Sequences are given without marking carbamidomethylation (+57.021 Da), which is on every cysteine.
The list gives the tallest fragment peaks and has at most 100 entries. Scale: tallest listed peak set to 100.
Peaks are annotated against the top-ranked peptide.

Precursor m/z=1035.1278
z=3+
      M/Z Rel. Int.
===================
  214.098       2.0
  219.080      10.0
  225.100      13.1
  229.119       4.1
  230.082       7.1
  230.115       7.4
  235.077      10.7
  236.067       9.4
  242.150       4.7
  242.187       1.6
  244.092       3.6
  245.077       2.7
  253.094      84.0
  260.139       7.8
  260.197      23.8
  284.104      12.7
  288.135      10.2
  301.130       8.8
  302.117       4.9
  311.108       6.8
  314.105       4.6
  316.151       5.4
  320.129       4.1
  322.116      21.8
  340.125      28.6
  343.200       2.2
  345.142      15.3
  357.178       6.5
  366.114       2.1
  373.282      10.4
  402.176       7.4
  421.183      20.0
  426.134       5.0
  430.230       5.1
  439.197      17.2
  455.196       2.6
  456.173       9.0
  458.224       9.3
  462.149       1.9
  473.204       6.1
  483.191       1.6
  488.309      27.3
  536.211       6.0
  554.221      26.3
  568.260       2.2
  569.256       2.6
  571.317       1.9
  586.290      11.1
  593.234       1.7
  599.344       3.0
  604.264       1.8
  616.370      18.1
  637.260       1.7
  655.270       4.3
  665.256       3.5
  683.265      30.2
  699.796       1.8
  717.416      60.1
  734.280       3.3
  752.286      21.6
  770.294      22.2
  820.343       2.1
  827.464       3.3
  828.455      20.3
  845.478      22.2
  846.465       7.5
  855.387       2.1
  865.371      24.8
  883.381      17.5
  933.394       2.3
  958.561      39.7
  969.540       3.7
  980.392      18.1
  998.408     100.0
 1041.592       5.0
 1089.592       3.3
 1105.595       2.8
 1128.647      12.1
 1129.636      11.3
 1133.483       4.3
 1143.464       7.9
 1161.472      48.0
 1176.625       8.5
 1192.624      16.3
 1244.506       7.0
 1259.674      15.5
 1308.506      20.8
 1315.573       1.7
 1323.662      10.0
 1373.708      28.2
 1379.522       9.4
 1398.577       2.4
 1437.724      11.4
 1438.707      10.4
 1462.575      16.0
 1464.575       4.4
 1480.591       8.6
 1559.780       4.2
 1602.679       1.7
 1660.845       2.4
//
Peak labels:
| m/z | ion |
|---|---|
| 260.197 | y2 |
| 373.282 | y3 |
| 488.309 | y4 |
| 616.370 | y5 |
| 717.416 | y6 |
| 845.478 | y7 |
| 958.561 | y8 |
| 1105.595 | y9 |
| 1192.624 | y10 |
| 1323.662 | y11 |
| 1437.724 | y12 |
| 253.094 | b2 |
| 340.125 | b3 |
| 439.197 | b4 |
| 554.221 | b5 |
| 683.265 | b6 |
| 770.294 | b7 |
| 883.381 | b8 |
| 998.408 | b9 |
| 1161.472 | b10 |
| 1308.506 | b11 |
| 1480.591 | b13 |
| 1244.506 | b21²⁺ |
| 242.187 | y2-H2O |
| 599.344 | y5-NH3 |
| 827.464 | y7-H2O |
| 828.455 | y7-NH3 |
| 1041.592 | y9-CH4SO |
| 1259.674 | y11-CH4SO |
| 1373.708 | y12-CH4SO |
| 1660.845 | y14-CH4SO |
| 322.116 | b3-H2O |
| 421.183 | b4-H2O |
| 536.211 | b5-H2O |
| 665.256 | b6-H2O |
| 752.286 | b7-H2O |
| 865.371 | b8-H2O |
| 980.392 | b9-H2O |
| 1143.464 | b10-H2O |
| 1462.575 | b13-H2O |
| 1602.679 | b14-CH4SO |
| 225.100 | a2 |
| 655.270 | a6 |
| 855.387 | a8 |
| 1133.483 | a10 |
| 219.080 | M[+15.9949]A internal |
| 229.119 | LD internal |
| 230.115 | QT internal |
| 235.077 | SM[+15.9949] internal |
| 242.150 | LQ internal |
| 244.092 | QD internal |
| 245.077 | DE internal |
| 260.139 | TW-CO internal |
| 288.135 | TW internal |
| 301.130 | WN internal |
| 302.117 | M[+15.9949]AT-H2O internal |
| 311.108 | YM[+15.9949] internal |
| 316.151 | SLD internal |
| 320.129 | M[+15.9949]AT internal |
| 343.200 | LQT internal |
| 345.142 | TQD internal |
| 357.178 | QDI internal |
| 366.114 | MSM[+15.9949] internal |
| 402.176 | TWN internal |
| 426.134 | DYM[+15.9949] internal |
| 458.224 | TQDI internal |
| 483.191 | YM[+15.9949]AT internal |
Peptide call: DHSVDESLDYM[+15.9949]ATWNMSM[+15.9949]LQTQDIIK (medium) / DHSVDESLDYM[+15.9949]ATWNM[+15.9949]SMLQTQDIIK (very low)
Localization is not certain.
From protein: Delta(3,5)-Delta(2,4)-dienoyl-CoA isomerase, mitochondrial (Ech1, O35459); Protein positions: 283-308; Organism: Mus musculus; Neutral mass: 3102.362 Da

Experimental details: The sample originates from Mus musculus. Conditions of this sample: material: heart mitochondria; extract: digitonin, BN-PAGE gel slices. enzyme=trypsin. Instrument: Q Exactive. Processing: isotope clusters collapsed and converted to charge 1; other peaks left as measured.